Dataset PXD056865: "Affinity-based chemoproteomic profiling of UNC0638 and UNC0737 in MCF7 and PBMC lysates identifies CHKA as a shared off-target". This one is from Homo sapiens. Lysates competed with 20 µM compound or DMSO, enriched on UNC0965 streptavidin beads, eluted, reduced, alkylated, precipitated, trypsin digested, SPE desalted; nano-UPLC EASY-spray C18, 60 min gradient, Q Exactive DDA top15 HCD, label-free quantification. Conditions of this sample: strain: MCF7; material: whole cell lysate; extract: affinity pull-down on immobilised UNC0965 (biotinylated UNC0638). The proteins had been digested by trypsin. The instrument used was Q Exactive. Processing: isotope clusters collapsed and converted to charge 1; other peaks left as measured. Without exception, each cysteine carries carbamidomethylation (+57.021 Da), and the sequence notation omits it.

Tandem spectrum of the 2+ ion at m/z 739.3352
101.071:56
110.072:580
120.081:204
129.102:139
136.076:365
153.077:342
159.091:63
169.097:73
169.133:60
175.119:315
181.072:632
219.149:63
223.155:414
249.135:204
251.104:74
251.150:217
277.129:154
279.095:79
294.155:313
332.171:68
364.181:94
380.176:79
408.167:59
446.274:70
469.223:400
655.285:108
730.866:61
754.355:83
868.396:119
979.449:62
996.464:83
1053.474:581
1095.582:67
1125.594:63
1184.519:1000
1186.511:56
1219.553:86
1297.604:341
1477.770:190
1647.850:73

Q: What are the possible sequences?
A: (+43.01)-HIMGQNVADYMR (85%); else something unlisted (15%)

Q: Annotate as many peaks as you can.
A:
| m/z | ion |
|---|---|
| 101.071 | imm Q |
| 110.072 | imm H |
| 136.076 | imm Y |
| 153.077 | a1 |
| 175.119 | y1 |
| 181.072 | b1 |
| 251.104 | int(DY-CO) |
| 279.095 | int(DY) |
| 294.155 | b2 |
| 469.223 | y3 |
| 655.285 | y5 |
| 754.355 | y6 |
| 868.396 | y7 |
| 996.464 | y8 |
| 1053.474 | y9 |
| 1184.519 | y10 |
| 1297.604 | y11 |

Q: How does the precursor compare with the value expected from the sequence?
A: The expected m/z is 739.3374, making the error -2.9 ppm.

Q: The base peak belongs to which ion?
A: What appears at m/z 1184.519 is y10, namely the last 10 residues (MGQNVADYMR), charge 1+.